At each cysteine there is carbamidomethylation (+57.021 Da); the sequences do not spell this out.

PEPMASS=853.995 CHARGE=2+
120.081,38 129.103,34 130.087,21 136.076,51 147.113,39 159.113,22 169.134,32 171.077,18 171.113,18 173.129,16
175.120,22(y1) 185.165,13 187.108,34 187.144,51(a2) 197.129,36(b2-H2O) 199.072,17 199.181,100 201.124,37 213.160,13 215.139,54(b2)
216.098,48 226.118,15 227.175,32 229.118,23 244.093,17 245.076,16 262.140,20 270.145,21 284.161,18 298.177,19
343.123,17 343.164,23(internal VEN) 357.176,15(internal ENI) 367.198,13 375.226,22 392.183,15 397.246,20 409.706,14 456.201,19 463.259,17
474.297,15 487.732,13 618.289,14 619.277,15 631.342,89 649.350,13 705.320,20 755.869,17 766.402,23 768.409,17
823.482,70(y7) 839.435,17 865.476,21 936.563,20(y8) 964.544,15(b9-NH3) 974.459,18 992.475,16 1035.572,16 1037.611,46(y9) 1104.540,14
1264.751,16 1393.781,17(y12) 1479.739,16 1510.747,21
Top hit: TIVENITLPHTLLSR
Conf.: almost certain, 99%
Other contenders: none
Mods: none | Calculated monoisotopic mass: 1705.9727 Da | Taxon: Caenorhabditis elegans

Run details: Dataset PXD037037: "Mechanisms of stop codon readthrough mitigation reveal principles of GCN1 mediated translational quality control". Organisms in this study: Caenorhabditis elegans and Homo sapiens. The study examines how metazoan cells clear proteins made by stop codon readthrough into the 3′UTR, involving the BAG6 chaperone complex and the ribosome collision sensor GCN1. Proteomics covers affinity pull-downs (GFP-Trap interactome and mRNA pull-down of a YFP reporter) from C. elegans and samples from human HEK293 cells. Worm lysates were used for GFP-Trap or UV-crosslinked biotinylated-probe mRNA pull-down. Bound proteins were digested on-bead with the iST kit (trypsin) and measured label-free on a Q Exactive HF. Enzyme: trypsin. MS/MS on Q Exactive HF, fragmentation by HCD.